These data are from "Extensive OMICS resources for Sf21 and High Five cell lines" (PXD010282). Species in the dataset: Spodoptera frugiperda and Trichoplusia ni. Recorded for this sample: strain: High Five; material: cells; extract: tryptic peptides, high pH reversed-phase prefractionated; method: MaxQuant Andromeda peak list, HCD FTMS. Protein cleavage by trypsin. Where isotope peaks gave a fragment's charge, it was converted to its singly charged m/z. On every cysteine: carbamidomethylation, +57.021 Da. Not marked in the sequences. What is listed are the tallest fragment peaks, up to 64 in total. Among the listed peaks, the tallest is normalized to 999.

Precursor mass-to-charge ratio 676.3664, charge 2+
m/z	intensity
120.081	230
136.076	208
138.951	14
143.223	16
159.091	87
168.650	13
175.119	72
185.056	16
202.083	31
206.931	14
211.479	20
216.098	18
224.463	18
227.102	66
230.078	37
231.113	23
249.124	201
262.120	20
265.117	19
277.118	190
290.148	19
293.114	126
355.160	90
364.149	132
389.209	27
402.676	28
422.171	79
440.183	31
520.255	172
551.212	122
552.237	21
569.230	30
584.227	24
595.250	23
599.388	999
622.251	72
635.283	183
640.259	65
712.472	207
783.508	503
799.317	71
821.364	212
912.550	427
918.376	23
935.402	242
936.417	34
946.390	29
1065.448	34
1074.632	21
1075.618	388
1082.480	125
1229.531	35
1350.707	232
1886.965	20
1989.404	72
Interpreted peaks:
y1	175.119
y5	599.388
y6	712.472
y7	783.508
y8	912.550
y9	1075.618
b2	277.118
b3	440.183
b4	569.230
b5	640.259
b3-H2O	422.171
b4-H2O	551.212
b5-H2O	622.251
a2	249.124
int YE-CO	265.117
int YE	293.114
int YEA	364.149
imm F	120.081
imm Y	136.076
What it could be:
1. EFYEAIPLLTR: firm, 99%
Chemical formula: C64H98N14O18; Theoretical neutral mass: 1350.7184 Da; Precursor error: -0.1 ppm; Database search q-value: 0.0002; Protein match: microsomal epoxide hydrolase (LOC113501466, A0A7E5WCQ5); Residues: 187-197; Species: Trichoplusia ni; Precursor neutral mass: 1350.718 Da